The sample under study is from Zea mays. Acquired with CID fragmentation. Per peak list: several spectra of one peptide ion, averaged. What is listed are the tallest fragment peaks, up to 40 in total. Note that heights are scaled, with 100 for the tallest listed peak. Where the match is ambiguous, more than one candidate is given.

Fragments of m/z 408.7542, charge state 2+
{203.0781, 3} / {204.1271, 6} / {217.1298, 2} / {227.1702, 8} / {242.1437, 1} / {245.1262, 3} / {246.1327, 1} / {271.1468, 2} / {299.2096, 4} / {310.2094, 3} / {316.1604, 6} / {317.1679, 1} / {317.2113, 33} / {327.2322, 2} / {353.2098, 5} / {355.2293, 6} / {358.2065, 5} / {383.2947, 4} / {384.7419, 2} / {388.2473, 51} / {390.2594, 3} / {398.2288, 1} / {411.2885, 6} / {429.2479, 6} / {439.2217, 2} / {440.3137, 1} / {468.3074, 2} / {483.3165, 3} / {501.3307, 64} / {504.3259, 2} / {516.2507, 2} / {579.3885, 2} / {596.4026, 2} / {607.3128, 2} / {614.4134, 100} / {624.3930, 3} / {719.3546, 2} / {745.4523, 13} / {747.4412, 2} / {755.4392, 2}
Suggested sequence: AMLLALGK (almost certain, 99%)
Stretches of unproven order: G7-K8
What each peak is:
  203.08 b2
  204.13 y2
  217.13 internal ML-CO
  227.17 internal LL
  242.14 internal ALG
  245.13 internal ML
  316.16 b3
  317.17 b3 isotope
  317.21 y3
  355.23 internal LALG
  358.21 internal MLL
  388.25 y4
  411.29 internal LLAL
  429.25 b4
  501.33 y5
  614.41 y6
  745.45 y7